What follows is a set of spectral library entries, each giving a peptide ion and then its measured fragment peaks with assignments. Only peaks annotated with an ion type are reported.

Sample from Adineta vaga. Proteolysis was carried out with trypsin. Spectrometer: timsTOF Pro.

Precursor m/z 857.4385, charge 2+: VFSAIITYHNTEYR
  235.107:1.9 <FS internal>
  272.160:3.0 <SAI internal>
  316.166:3.9 <b3-H2O>
  328.221:3.8 <IIT internal>
  334.176:3.3 <b3>
  338.182:3.5 <y2>
  385.246:1.9 <SAII internal>
  387.202:13.7 <b4-H2O>
  405.217:7.3 <b4>
  490.302:5.4 <a5>
  500.286:8.1 <b5-H2O>
  518.302:14.8 <b5>
  551.247:1.6 <y4-NH3>
  568.274:4.2 <y4>
  598.790:1.6 <y9 2+>
  613.382:1.5 <b6-H2O>
  631.379:6.4 <b6>
  682.314:6.7 <y5>
  690.852:3.5 <y11 2+>
  714.417:1.9 <b7-H2O>
  732.420:1.7 <b7>
  802.359:2.4 <y6-NH3>
  819.371:26.3 <y6>
  982.436:11.1 <y7>
  1032.558:1.9 <b9>
  1066.471:2.3 <y8-NH3>
  1083.485:44.3 <y8>
  1179.538:5.3 <y9-NH3>
  1196.564:21.6 <y9>
  1309.645:7.8 <y10>
  1467.723:13.6 <y12>
  1614.802:10.7 <y13>
  1713.861:100.0 <precursor>
Confidence: 0.99

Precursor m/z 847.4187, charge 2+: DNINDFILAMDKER
  230.077:1.1 <b2>
  315.167:1.8 <a3>
  343.163:5.9 <b3>
  377.146:1.4 <NDF internal>
  432.256:2.7 <y3>
  440.179:1.0 <b4-NH3>
  457.205:2.6 <b4>
  547.284:4.2 <y4>
  554.222:2.6 <b5-H2O>
  555.202:2.8 <b5-NH3>
  572.232:6.3 <b5>
  678.325:10.4 <y5>
  691.308:4.0 <a6>
  702.273:4.8 <b6-NH3>
  719.302:8.0 <b6>
  732.328:1.2 <y6-NH3>
  749.359:17.6 <y6>
  804.390:2.0 <a7>
  815.356:3.3 <b7-NH3>
  832.382:6.2 <b7>
  838.401:4.0 <precursor-H2O 2+>
  862.445:27.0 <y7>
  975.529:10.8 <y8>
  1122.598:8.1 <y9>
  1237.624:4.8 <y10>
  1351.668:15.0 <y11>
  1464.757:6.8 <y12>
  1578.794:4.0 <y13>
  1693.822:100.0 <precursor>
Confidence: 0.99

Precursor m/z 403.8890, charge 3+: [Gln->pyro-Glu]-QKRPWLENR
  272.136:8.5 <y2-NH3>
  284.140:3.4 <PW internal>
  289.161:15.7 <y2>
  340.188:11.8 <b5 2+>
  368.242:5.1 <a3>
  378.228:7.9 <b3-H2O>
  379.207:11.1 <b3-NH3>
  396.237:19.3 <b3>
  400.194:12.3 <y3-H2O>
  401.179:7.0 <y3-NH3>
  418.205:81.9 <y3>
  465.292:3.3 <a4>
  485.767:7.1 <y7 2+>
  493.287:3.2 <b4>
  531.288:64.5 <y4>
  651.373:100.0 <a5>
  662.339:7.0 <b5-NH3>
  679.367:32.3 <b5>
  717.371:25.9 <y5>
  814.421:9.9 <y6>
  952.517:6.1 <y7-H2O>
  953.493:8.2 <y7-NH3>
  970.523:12.9 <y7>
Confidence: 0.99